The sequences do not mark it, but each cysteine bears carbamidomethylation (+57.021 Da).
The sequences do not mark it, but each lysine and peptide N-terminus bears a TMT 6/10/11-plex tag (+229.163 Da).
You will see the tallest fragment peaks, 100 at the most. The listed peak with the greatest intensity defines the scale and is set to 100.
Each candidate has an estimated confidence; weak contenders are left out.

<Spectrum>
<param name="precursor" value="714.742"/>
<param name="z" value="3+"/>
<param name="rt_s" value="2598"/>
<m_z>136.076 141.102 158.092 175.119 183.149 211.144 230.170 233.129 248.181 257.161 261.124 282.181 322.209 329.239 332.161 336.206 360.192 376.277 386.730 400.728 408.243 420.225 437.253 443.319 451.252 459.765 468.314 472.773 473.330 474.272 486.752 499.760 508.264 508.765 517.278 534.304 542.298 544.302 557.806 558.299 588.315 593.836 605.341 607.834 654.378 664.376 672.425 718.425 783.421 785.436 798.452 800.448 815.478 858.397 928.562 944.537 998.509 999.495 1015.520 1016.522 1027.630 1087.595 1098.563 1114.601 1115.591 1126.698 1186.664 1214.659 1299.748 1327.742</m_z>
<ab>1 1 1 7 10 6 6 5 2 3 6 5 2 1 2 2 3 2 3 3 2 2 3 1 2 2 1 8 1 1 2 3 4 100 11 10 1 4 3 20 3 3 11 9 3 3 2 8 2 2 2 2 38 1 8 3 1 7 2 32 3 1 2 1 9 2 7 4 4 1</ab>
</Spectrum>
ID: VRGEETDVVLPLAPYVR
Estimated confidence: firm
PTMs: only the fixed ones
Molecular formula: C94[13C]4H161N24[15N]O28
Theoretical neutral mass: 2141.2047 Da
Matched intensity: 88%
Cleavages seen: 13 of 16
Precursor neutral mass: 2141.204 Da
Order not fixed by the main ion series: R2-E4, Y15-V16
Annotated peaks:
136.076 → Imm-Y
158.092 → y1-17
175.119 → y1
183.149 → int. LP-28
211.144 → int. LP
230.170 → cleaved tag
233.129 → int. PY-28
257.161 → y2-17
261.124 → int. PY
282.181 → int. PLA
329.239 → b1
332.161 → int. APY
336.206 → b4^2
360.192 → int. PYV
400.728 → b5^2
408.243 → y7^2
420.225 → y3-17
437.253 → y3
451.252 → b6^2
468.314 → b2-17
499.760 → b7-18^2
508.765 → b7^2
517.278 → y4-17
534.304 → y4
542.298 → int. PLAPY
558.299 → b8^2
588.315 → y5-17
605.341 → y5
607.834 → b9^2
654.378 → b4-17
664.376 → b10^2
718.425 → y6
783.421 → b5-17
798.452 → y7-17
800.448 → b5
815.478 → y7
928.562 → y8
998.509 → b7-18
999.495 → b7-17
1016.522 → b7
1027.630 → y9
1087.595 → a8
1098.563 → b8-17
1115.591 → b8
1126.698 → y10
1186.664 → a9
1214.659 → b9
1299.748 → a10
1327.742 → b10

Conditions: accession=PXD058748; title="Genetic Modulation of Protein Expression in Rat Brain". The analysed material came from Rattus norvegicus. Conditions of this sample: material: whole brain. Digestion enzyme: trypsin. Setup: Orbitrap Fusion, HCD.